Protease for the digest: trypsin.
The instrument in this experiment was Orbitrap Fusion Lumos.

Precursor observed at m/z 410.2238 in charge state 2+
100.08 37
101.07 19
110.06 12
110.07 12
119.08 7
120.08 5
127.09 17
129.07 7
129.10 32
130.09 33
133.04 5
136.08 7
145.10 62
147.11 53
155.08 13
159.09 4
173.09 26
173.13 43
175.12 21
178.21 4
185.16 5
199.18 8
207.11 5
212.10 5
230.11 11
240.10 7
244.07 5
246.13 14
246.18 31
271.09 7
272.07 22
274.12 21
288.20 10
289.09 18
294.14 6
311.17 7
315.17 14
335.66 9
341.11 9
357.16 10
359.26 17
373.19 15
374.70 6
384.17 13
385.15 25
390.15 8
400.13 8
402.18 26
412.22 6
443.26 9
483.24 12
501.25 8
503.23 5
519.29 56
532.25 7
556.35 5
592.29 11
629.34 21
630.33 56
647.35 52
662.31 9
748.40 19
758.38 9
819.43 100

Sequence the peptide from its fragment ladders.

A precursor at m/z 410.2238 with charge 2+ means a neutral mass of 818.433 Da.

Series: y; read from: C-terminus; start: water plus a proton (19.018):
y1 147.11: +128.09 = K
y2 246.18: +99.07 = V
y3 359.26: +113.08 = L/I
y4 519.29: +160.03 = C(+57.02)
y5 647.35: +128.06 = Q
y6 748.40: +101.05 = T
Last y -> MH+ (whole peptide): 71.04 = A

Matched to ATQC[Carbamidomethyl]LVK, 818.432 Da calc. The masses do not tell L from I, so that choice is not read from the ladders.

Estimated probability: 0.99
Fragment annotation: 101.07 = immonium Q, 129.10 = y1-18, 130.09 = y1-17, 133.04 = immonium C(cam), 145.10 = a2, 147.11 = y1, 155.08 = b2-18, 173.09 = b2, 246.18 = y2, 359.26 = y3, 373.19 = int. C[Carbamidomethyl]LV, 374.70 = y6^2, 402.18 = int. QC[Carbamidomethyl]L, 501.25 = int. QC[Carbamidomethyl]LV, 519.29 = y4, 630.33 = y5-17, 647.35 = y5, 748.40 = y6